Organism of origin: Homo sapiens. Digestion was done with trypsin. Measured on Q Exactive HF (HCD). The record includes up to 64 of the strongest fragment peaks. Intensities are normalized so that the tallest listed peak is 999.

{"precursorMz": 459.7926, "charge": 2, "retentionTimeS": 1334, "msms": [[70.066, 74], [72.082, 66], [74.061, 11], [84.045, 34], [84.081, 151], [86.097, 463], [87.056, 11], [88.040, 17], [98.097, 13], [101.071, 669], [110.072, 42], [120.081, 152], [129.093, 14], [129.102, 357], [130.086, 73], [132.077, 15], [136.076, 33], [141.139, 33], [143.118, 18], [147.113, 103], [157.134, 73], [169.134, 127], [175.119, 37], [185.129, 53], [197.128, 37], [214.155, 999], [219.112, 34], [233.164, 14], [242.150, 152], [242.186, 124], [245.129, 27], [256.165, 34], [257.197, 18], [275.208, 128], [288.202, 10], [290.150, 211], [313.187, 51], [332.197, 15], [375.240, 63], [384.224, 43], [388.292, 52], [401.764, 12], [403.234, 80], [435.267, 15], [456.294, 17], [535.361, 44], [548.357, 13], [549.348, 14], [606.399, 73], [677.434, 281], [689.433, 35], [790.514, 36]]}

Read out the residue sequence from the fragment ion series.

Precursor m/z = 459.7926, charge = 2+, neutral mass = 917.571 Da.

Here is the y series, read from the C-terminus and starting from water plus a proton (19.018):
y1 147.113: +128.095 = K
y2 275.208: +128.095 = K
y3 388.292: +113.084 = L/I
y4 535.361: +147.069 = F
y5 606.399: +71.038 = A
y6 677.434: +71.035 = A
y7 790.514: +113.080 = L/I
The whole peptide (MH+) lies 128.06 above the last y ion, matching A with the terminal +57.02

The b series goes from the N-terminus, and its starting value is a proton (1.007):
b2 242.150: +241.143 = maybe L/I + Q; order not shown
b3 313.187: +71.037 = A
b4 384.224: +71.037 = A

Matched to [Carbamidomethyl]-ALAAFLKK, 917.570 Da calc. Telling L from I takes more than these masses.

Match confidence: 90%
Fragment assignments:
84.081 → K-NH3 immonium
86.097 → L/I immonium
101.071 → a1
120.081 → F immonium
129.102 → y1-H2O
130.086 → y1-NH3
147.113 → y1
157.134 → int(LA-CO)
185.129 → int(LA)
214.155 → a2
219.112 → int(AF)
242.150 → b2
242.186 → int(LK)
256.165 → int(LAA)
257.197 → y2-H2O
275.208 → y2
290.150 → int(AAF)
313.187 → b3
332.197 → int(AFL)
384.224 → b4
388.292 → y3
403.234 → int(LAAF)
535.361 → y4
606.399 → y5
677.434 → y6
790.514 → y7